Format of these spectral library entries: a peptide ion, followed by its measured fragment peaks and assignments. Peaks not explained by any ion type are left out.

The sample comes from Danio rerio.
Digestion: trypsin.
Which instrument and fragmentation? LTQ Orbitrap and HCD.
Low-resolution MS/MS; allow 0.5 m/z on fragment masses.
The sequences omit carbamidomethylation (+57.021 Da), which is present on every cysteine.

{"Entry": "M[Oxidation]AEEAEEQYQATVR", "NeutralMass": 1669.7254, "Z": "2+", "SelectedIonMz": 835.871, "mass": [136.17,175.21,191.15,219.10,348.18,375.19,477.12,574.51,588.86,806.48,865.59,994.49,1123.47,1194.53,1195.67,1323.59,1324.64], "height": [33,43,32,33,41,27,54,79,26,28,43,79,100,60,29,50,47], "ion": ["imm. Y","y1","a2","b2","b3","y3","b4","y5","y10-18(2+)","b7","y7","y8","y9","y10","y10 M+1","y11","y11 M+1"]}
Match probability: 99%